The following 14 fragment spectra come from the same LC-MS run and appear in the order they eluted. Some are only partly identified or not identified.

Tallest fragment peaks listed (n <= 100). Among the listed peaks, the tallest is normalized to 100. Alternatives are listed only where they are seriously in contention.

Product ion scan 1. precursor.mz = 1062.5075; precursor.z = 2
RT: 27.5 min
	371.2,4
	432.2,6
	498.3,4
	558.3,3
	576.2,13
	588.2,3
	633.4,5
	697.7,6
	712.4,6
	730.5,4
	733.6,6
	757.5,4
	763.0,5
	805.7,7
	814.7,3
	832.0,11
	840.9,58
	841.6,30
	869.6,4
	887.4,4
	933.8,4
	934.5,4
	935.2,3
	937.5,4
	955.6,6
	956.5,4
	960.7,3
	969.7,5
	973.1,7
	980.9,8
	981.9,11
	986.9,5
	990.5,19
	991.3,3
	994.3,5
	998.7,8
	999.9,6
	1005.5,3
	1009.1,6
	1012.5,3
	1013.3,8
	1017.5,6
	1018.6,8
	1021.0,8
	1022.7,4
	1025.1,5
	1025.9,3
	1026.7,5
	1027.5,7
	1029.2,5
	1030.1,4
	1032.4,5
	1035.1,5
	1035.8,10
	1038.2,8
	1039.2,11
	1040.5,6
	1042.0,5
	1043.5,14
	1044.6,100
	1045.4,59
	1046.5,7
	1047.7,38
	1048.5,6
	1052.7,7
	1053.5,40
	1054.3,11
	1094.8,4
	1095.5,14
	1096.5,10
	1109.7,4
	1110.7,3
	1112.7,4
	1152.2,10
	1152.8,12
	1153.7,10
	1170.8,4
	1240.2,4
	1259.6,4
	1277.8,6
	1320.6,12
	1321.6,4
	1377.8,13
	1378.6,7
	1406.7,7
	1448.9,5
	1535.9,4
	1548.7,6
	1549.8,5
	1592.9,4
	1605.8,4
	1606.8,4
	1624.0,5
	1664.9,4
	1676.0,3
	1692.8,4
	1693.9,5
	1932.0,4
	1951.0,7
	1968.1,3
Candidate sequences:
1) GSP(ox)GEAGSAGPAGPP(ox)GLRGSP(ox)GSR	75%
Measured neutral mass: 2123.000 Da
Matched peaks:
y4+: 432.2
y6+ +GS: 576.2
y11+: 1112.7
y19++: 840.9
y22++ +P(ox)GE: 990.5
b12+: 955.6
b13+ +G: 1012.5
b14+ +P: 1109.7
b18+: 1548.7
b19+ +G: 1605.8
b20+ +S: 1692.8
y6-H2O+: 558.3
y11-NH3+: 1095.5
y14-NH3+: 1320.6
y15-NH3+: 1377.8
y19-H2O++: 832.0
b9-H2O+: 712.4
b12-H2O+: 937.5
b13-H2O+: 994.3
b23-H2O+: 1932.0
prec-H2O++: 1053.5
b12+ isotope: 956.5
y11-NH3+ isotope: 1096.5
b14+ isotope: 1110.7
y14-NH3+ isotope: 1321.6
y15-NH3+ isotope: 1378.6
b18+ isotope: 1549.8
b19+ isotope: 1606.8
b20+ isotope: 1693.9

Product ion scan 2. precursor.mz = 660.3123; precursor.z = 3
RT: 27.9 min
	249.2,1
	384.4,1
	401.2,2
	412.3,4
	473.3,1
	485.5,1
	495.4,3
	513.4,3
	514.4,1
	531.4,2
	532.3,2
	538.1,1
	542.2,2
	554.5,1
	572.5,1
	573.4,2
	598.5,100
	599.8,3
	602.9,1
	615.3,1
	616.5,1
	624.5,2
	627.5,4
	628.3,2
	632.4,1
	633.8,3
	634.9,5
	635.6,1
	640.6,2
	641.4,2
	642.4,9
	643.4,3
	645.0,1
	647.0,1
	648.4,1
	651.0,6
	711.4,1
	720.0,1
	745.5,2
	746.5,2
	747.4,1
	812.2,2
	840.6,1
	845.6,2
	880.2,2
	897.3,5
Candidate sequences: no confident match
Measured neutral mass: 1977.915 Da

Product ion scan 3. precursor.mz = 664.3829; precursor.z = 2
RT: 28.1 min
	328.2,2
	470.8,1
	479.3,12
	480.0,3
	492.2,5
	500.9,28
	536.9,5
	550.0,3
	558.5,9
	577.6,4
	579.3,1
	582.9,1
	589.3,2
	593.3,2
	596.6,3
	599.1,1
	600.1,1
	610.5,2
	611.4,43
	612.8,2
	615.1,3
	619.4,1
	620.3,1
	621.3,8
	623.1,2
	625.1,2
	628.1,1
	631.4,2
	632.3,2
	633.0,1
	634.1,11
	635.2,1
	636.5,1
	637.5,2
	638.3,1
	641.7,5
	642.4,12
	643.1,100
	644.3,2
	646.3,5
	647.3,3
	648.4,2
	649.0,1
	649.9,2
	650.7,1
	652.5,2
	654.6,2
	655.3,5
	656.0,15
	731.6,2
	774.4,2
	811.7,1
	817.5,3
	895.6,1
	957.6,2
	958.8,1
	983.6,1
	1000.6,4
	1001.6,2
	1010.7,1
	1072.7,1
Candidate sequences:
1) VLDPEGKGTIKK(carb)	45%
2) VLDPEGKGTIK(carb)K	40%
Too few site-determining ions to place the modification firmly.
Measured neutral mass: 1326.751 Da
Matched peaks (best match):
y9+: 1000.6
y9++: 500.9
y10++ +D: 558.5
y11++ +L: 615.1
b3+ +VLD: 328.2
b6+ +PEG: 611.4
prec-H2O++: 655.3
y9+ isotope: 1001.6

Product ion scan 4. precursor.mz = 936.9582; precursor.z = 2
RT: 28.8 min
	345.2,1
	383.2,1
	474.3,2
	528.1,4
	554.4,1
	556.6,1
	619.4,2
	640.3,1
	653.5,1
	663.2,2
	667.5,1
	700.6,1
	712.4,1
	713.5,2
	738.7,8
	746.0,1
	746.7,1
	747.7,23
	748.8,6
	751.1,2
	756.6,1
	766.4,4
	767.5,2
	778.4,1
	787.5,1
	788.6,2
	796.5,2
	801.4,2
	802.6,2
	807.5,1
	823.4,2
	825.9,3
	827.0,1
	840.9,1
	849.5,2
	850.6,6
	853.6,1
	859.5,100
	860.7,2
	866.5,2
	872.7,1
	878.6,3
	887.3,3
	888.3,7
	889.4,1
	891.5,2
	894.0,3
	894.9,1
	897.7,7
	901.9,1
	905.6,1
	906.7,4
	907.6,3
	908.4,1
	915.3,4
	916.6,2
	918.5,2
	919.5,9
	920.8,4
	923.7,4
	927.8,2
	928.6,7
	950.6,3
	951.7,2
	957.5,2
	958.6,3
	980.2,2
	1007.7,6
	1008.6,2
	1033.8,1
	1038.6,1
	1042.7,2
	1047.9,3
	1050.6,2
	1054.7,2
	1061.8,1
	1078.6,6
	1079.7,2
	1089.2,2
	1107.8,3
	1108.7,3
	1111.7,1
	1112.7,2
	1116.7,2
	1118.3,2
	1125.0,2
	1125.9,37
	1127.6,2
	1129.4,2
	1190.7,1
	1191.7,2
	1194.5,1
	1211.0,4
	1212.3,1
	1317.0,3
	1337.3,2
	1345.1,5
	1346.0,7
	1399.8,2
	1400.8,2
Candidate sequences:
1) VGP(ox)P(ox)GPSGNAGPP(ox)GPP(ox)GP(ox)VGK	15%
2) VGP(ox)P(ox)GPSGNAGPP(ox)GP(ox)P(ox)GPVGK	10%
Too few site-determining ions to place the modification firmly.
Measured neutral mass: 1871.902 Da
Matched peaks (best match):
y10+: 950.6
y11+ +G: 1007.7
y12+ +A: 1078.6
y18++: 802.6
b11+: 923.7
b10-NH3+: 849.5
b13-NH3+: 1116.7
y11+ isotope: 1008.6
y12+ isotope: 1079.7

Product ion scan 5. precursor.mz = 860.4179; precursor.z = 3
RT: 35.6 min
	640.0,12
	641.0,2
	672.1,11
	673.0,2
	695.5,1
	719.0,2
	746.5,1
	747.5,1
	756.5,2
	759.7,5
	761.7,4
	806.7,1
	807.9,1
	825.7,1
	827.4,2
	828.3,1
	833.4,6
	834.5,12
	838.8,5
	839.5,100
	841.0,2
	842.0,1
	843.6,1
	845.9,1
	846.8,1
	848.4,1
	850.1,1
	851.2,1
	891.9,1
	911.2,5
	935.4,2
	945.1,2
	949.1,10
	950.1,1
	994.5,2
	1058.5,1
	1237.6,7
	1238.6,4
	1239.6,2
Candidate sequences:
1) GSTGPAGIRGPNGDAGRP(ox)GEP(ox)GLM(ox)GPR	25%
2) GSTGPAGIRGPNGDAGRP(ox)GEP(ox)GLMGP(ox)R	15%
Too few site-determining ions to place the modification firmly.
Measured neutral mass: 2578.232 Da
Matched peaks (best match):
y13++: 672.1
y23+++: 759.7
b14+: 1237.6
b17++ +AGR: 761.7
b20++ +P(ox)GE: 911.2
b14+ isotope: 1238.6

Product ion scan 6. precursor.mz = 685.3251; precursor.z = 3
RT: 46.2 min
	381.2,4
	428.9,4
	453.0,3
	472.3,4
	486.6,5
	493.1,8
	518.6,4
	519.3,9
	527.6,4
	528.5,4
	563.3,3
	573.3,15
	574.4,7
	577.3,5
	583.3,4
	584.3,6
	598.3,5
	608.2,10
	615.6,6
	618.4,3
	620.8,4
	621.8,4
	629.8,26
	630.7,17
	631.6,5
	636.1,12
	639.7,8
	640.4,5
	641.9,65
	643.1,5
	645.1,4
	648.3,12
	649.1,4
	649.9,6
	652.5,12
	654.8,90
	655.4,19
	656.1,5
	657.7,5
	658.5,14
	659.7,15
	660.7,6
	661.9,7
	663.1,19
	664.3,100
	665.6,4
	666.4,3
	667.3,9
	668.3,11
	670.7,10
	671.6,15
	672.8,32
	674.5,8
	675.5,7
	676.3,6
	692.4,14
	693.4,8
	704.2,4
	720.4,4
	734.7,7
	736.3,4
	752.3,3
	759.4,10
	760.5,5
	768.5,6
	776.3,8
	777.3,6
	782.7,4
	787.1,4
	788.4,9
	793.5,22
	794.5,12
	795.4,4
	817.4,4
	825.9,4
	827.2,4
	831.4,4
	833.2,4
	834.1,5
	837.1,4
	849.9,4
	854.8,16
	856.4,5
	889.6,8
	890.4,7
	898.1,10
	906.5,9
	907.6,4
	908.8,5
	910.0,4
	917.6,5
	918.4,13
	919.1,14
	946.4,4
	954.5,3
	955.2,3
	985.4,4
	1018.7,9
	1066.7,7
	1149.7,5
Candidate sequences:
1) AM(ox)KDEEK(cam)MELQEMQLK	15%
2) AM(ox)K(cam)DEEKMELQEMQLK	10%
3) AM(ox)KDEEKM(cam)ELQEMQLK	5%
Too few site-determining ions to place the modification firmly.
Measured neutral mass: 2052.953 Da
Matched peaks (best match):
y4+: 519.3
y5+ +E: 648.3
y6+ +Q: 776.3
y7+ +L: 889.6
y8+ +E: 1018.7
y9+ +M: 1149.7
y10++ +K(cam): 668.3
y13++ +DEE: 854.8
y14++ +K: 918.4
b6+: 720.4
b14++: 898.1
b5-H2O+: 573.3
b12-H2O++ or y6-NH3+: 759.4
b5-H2O+ isotope: 574.4

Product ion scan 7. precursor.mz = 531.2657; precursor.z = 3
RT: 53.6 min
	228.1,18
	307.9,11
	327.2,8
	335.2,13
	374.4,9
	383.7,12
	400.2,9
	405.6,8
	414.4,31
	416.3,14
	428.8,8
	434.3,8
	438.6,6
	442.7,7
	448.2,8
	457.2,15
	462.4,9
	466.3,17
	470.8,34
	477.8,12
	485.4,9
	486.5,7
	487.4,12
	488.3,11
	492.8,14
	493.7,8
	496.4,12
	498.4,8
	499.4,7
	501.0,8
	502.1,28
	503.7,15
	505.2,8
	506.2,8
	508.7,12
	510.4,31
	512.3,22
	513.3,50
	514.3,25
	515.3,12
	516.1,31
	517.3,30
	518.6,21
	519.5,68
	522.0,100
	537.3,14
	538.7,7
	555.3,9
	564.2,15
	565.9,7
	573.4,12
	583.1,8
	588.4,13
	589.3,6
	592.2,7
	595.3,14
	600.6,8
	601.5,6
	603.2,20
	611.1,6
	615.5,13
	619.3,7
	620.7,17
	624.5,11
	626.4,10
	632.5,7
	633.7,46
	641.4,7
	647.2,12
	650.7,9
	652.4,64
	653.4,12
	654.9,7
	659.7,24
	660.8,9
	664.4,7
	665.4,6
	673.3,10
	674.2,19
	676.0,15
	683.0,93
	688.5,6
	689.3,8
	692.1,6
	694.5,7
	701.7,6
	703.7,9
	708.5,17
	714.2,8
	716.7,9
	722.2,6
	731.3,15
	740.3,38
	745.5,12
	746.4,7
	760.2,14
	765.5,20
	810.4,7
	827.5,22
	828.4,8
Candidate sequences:
1) LNVKNEELDAMM(cam)K	55%
2) LNVKNEELDAMMK(cam)	10%
3) LNVKNEELDAM(cam)MK	10%
Too few site-determining ions to place the modification firmly.
Measured neutral mass: 1590.775 Da
Matched peaks (best match):
y2+ +M(cam)K: 335.2
y3+ +M: 466.3
y4+ +A: 537.3
y5+ +D: 652.4
y6+ +L: 765.5
y8++ +EE: 512.3
y10++ +KN: 633.7
y11++ +V: 683.0
y12++ +N: 740.3
b3+ +LNV: 327.2
b7+: 827.5
b7++: 414.4
b8++ +L: 470.8
b9-H2O++: 519.5
b2+ or b4++: 228.1
y5+ isotope: 653.4
b7+ isotope: 828.4

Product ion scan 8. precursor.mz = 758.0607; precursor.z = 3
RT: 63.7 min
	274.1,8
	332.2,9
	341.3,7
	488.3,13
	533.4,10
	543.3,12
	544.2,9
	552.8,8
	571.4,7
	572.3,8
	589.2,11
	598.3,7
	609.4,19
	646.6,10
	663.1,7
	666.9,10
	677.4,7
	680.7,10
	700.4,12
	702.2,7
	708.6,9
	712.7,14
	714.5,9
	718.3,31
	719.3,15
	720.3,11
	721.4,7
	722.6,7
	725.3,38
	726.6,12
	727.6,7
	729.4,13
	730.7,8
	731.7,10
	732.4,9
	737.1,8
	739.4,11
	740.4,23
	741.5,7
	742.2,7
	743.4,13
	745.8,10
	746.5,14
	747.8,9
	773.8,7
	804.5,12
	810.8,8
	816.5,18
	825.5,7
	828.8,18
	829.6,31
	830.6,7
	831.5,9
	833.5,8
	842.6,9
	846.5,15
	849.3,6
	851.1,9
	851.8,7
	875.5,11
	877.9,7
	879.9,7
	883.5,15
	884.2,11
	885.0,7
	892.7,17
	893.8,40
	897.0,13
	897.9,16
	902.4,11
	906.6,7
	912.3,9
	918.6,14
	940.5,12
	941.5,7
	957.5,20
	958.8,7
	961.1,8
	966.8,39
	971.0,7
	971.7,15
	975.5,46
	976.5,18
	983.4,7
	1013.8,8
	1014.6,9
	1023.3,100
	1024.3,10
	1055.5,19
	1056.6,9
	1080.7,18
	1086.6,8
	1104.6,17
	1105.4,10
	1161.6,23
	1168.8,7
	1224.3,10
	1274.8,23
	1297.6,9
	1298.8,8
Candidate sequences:
1) VKLEQQVDDLEGSLEQEK(cam)K	65%
2) VKLEQQVDDLEGSLEQEKK(cam)	5%
Too few site-determining ions to place the modification firmly.
Measured neutral mass: 2271.160 Da
Matched peaks (best match):
y2+ +K(cam)K: 332.2
y4+ +QE: 589.2
y5+ +E: 718.3
y6+ +L: 831.5
y7+ +S: 918.6
y8+ +G: 975.5
y9+ +E: 1104.6
y9++: 552.8
y10++ +L: 609.4
y11++ +D: 666.9
y13++ +VD: 773.8
y16++ +EQQ: 966.8
y17++ +L: 1023.3
y18+++ +K: 725.3
b3+ +VKL: 341.3
b5+ +EQ: 598.3
b6+ +Q: 726.6
b7+ +V: 825.5
b8+ +D: 940.5
b9+ +D: 1055.5
b10+ +L: 1168.8
b11+ +E: 1297.6
b15++: 842.6
b16++ +Q: 906.6
b17++ +E: 971.0
y4-H2O+: 571.4
y4-NH3+: 572.3
y5-H2O+: 700.4
b15-H2O++: 833.5
y8-H2O+ or y16-H2O++: 957.5
y5+ isotope: 719.3
b6+ isotope: 727.6
b8+ isotope: 941.5
y8+ isotope: 976.5
b9+ isotope: 1056.6
y9+ isotope: 1105.4
b11+ isotope: 1298.8

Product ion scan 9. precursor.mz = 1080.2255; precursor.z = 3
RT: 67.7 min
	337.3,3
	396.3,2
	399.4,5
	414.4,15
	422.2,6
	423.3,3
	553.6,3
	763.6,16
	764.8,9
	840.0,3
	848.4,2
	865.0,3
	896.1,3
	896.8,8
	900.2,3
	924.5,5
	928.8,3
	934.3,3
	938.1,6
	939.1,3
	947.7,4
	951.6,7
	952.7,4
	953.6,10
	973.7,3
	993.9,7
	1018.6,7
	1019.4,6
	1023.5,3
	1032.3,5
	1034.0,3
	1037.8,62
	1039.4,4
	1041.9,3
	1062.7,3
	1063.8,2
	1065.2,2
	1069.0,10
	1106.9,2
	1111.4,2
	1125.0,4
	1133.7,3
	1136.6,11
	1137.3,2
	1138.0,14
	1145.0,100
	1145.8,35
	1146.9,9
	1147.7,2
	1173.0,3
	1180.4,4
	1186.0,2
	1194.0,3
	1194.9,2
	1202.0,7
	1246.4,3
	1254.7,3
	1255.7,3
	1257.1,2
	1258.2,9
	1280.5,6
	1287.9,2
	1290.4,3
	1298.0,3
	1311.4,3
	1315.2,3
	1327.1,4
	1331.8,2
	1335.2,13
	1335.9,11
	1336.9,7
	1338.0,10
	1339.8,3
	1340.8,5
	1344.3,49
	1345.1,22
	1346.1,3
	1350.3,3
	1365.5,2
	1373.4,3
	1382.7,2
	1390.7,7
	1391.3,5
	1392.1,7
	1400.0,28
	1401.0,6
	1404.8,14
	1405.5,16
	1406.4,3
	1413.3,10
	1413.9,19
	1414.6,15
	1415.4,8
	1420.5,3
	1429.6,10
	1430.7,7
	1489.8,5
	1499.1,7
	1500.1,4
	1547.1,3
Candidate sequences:
1) EGPVGLP(ox)GIDGRP(ox)GPIGPAGPRGEAGNIGFP(ox)GPK	55%
2) EGP(ox)VGLPGIDGRP(ox)GPIGPAGPRGEAGNIGFP(ox)GPK	10%
Too few site-determining ions to place the modification firmly.
Measured neutral mass: 3237.655 Da
Matched peaks (best match):
y4+: 414.4
y24++: 1145.0
y24+++: 763.6
b10+: 951.6
b23++: 1069.0
b24++ +E: 1133.7
b27++ +AGN: 1254.7
b29++ +IG: 1339.8
b30++ +F: 1413.3
b5-H2O+: 422.2
b15-NH3+: 1414.6
b10+ isotope: 952.7
b15-NH3+ isotope: 1415.4

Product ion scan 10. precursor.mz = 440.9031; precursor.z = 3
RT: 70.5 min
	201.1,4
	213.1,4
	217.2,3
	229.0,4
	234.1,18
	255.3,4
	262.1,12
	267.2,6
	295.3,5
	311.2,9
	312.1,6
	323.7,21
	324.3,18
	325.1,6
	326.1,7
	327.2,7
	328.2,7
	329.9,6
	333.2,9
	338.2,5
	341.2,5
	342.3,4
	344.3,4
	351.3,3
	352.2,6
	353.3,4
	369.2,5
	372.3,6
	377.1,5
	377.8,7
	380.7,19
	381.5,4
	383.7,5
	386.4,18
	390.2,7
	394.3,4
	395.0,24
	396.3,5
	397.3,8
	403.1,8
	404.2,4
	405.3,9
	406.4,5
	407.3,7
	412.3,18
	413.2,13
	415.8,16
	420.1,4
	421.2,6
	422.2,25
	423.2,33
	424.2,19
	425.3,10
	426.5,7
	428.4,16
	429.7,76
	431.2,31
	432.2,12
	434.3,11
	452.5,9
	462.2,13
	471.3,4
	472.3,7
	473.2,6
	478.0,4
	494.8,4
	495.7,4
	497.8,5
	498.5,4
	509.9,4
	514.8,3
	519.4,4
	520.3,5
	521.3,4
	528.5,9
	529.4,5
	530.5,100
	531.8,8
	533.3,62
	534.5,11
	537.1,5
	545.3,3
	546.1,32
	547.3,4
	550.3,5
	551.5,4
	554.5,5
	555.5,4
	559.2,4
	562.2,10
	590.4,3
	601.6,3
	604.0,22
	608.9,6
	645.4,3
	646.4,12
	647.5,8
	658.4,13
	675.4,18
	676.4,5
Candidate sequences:
1) NFDK(cam)ILAEWK	60%
2) NFD(cam)KILAEWK	10%
Too few site-determining ions to place the modification firmly.
Measured neutral mass: 1319.687 Da
Matched peaks (best match):
y2+ +WK: 333.2
y3+ +E: 462.2
y4+ +A: 533.3
y5+ +L: 646.4
y5++: 323.7
y8++ +DK(cam)I: 530.5
y9++ +F: 604.0
b2+ +NF: 262.1
b5+ +DK(cam)I: 675.4
b6++ +L: 395.0
a2+: 234.1
y4+ isotope: 534.5
b5+ isotope: 676.4

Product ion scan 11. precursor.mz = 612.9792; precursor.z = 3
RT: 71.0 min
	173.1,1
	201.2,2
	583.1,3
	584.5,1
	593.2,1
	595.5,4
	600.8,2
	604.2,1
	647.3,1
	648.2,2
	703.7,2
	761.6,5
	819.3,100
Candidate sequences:
1) SIDDLEDELYAQK(cam)LK	15%
2) SIDDLED(cam)ELYAQKLK	10%
3) SIDDLEDE(cam)LYAQKLK	10%
Too few site-determining ions to place the modification firmly.
Measured neutral mass: 1835.916 Da
Matched peaks (best match):
y9++: 583.1
y12++ +DLE: 761.6
y13++ +D: 819.3
b2+ +SI: 201.2

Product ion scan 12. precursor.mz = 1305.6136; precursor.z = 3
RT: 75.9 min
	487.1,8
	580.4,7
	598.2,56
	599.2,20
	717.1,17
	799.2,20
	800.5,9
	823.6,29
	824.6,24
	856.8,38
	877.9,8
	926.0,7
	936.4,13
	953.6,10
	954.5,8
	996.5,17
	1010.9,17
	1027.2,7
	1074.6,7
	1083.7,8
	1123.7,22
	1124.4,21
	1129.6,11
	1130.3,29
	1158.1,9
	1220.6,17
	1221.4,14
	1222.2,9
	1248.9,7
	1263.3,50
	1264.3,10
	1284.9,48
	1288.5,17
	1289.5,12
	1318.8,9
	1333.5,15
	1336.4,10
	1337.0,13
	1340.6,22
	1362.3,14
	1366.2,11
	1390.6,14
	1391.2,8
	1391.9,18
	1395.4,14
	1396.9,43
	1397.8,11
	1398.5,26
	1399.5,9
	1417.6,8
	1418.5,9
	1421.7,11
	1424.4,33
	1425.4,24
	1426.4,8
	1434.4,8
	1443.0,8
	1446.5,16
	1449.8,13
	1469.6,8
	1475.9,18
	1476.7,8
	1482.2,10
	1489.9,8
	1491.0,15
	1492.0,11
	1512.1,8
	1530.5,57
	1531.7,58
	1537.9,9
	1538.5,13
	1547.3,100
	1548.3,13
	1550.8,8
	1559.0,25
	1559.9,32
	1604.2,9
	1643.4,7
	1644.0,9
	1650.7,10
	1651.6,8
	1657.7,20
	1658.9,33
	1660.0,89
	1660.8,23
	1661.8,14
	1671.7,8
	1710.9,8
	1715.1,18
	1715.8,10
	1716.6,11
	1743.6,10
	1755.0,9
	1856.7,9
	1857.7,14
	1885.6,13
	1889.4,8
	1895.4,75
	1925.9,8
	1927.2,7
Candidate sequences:
1) GRTGDSGPAGPP(ox)GPP(ox)GP(ox)PGPP(ox)GPPSGGYDFSFLPQPPQEK	15%
2) GRTGDSGPAGPP(ox)GP(ox)PGPP(ox)GPP(ox)GPPSGGYDFSFLPQPPQEK	15%
Too few site-determining ions to place the modification firmly.
Measured neutral mass: 3913.819 Da
Matched peaks (best match):
y5+: 598.2
y7+ +PQ: 823.6
y9+ +FL: 1083.7
y12++ +DFS: 717.1
y21++: 1129.6
y22++ +G: 1158.1
y24++ +P(ox)P: 1263.3
y27++ +PP(ox)G: 1396.9
y30++ +PP(ox)G: 1530.5
y31++ +G: 1559.0
y34++ +GPA: 1671.7
y35++ +S: 1715.1
b10+: 856.8
b11+ +P: 953.6
b13+ +P(ox)G: 1123.7
b14+ +P: 1220.6
b16+ +P(ox)G: 1390.6
b19+ +P(ox)PG: 1657.7
b20+ +P: 1755.0
b20++: 877.9
y5-H2O+: 580.4
b33-H2O++: 1537.9
y8+ or b11-NH3+: 936.4
y5+ isotope: 599.2
b11+ isotope: 954.5
b14+ isotope: 1221.4

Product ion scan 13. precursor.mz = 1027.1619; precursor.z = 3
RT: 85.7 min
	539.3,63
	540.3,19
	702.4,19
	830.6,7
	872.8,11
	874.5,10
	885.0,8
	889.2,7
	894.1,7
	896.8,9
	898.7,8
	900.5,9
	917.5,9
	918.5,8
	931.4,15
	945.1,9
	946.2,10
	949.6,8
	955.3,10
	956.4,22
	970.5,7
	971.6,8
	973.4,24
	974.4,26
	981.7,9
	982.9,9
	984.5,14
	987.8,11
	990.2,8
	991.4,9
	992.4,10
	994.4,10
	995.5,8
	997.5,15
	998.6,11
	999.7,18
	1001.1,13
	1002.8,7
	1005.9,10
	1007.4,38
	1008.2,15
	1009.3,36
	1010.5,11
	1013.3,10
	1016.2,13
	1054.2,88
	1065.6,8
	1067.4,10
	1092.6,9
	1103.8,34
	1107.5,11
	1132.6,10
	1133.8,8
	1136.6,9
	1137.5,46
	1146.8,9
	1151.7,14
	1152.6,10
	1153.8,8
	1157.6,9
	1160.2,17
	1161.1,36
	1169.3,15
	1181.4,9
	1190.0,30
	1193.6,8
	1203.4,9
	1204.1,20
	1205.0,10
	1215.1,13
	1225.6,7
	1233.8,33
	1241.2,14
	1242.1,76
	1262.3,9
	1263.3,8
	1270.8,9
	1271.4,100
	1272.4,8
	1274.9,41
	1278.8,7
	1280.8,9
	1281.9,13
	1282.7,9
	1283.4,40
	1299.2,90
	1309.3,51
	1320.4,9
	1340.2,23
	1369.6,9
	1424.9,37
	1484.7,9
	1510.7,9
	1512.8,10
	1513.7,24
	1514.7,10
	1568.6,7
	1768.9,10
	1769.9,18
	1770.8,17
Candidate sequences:
1) SGDAAIVEMVPGK(cam)PMC(cam)VESFSQYPPLGR	40%
2) SGDAAIVEMVPGKPM(cam)C(cam)VESFSQYPPLGR	30%
Too few site-determining ions to place the modification firmly.
Measured neutral mass: 3078.464 Da
Matched peaks (best match):
y5+: 539.3
y6+ +Y: 702.4
y7+ +Q: 830.6
y8+ +S: 917.5
y10+ +SF: 1151.7
y11+ +E: 1280.8
y17++: 1005.9
y18++ +P: 1054.2
y19++ +V: 1103.8
y20++ +M: 1169.3
y21++ +E: 1233.8
y22++ +V: 1283.4
b9+: 874.5
b10+ +V: 973.4
b22++: 1190.0
b23++ +Y: 1271.4
b26++ +PPL: 1424.9
b10-H2O+: 955.3
b17++ or y8-NH3+: 900.5
y5+ isotope: 540.3
y10+ isotope: 1152.6

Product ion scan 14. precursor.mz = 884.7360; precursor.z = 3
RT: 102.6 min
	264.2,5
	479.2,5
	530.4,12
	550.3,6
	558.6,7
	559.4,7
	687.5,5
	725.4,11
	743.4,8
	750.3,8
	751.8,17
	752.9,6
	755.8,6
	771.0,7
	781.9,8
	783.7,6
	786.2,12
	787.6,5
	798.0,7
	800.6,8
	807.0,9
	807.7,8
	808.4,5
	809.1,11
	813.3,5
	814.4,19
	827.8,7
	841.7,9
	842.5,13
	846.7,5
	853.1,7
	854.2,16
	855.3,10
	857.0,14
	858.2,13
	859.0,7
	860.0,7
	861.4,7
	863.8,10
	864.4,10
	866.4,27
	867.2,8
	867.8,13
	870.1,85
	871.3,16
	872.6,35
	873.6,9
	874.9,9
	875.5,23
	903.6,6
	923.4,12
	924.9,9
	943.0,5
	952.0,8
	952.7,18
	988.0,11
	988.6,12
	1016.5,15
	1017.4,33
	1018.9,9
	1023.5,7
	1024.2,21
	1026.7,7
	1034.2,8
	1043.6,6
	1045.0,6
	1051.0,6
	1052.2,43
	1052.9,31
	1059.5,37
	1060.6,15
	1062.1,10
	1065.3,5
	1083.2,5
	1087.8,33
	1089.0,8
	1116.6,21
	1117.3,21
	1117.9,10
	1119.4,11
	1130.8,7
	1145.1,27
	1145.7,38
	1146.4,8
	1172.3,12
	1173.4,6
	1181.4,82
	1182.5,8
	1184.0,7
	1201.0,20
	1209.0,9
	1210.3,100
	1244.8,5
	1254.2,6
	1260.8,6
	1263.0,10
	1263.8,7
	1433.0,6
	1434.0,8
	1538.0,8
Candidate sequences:
1) AYEDAAEEFHPYIPFFATFD(cam)SK	45%
2) AYEDAAEEFHPYIPFFATFDSK(cam)	15%
Too few site-determining ions to place the modification firmly.
Measured neutral mass: 2651.186 Da
Matched peaks (best match):
y6+: 725.4
y7+ +F: 872.6
y9+ +PF: 1116.6
y13++: 814.4
y15++ +EF: 952.0
y16++ +E: 1016.5
y17++ +A: 1052.2
y18++ +A: 1087.8
y19++ +D: 1145.1
y20+++ +E: 807.0
b4+: 479.2
b5+ +A: 550.3
b7+ +AE: 750.3
b20++: 1210.3
y7+ isotope: 873.6

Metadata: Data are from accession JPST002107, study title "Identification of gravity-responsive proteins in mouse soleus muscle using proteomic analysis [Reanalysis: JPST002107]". The sample material stems from Mus musculus. Proteomic study of mouse soleus muscle under altered gravity (spaceflight, hypergravity and hindlimb unloading) to find gravity-responsive proteins linked to muscle and bone loss. Muscles from male C57BL/6J mice were analysed against matched controls, and soluble and insoluble protein fractions appear to have been measured separately. Conditions of this sample: strain: C57BL/6J; material: soleus muscle; treatment: hypergravity. Cleavage enzyme: trypsin. The instrument in this experiment was LTQ Orbitrap Elite. Fragments were measured at unit resolution, so match them within 0.5 m/z.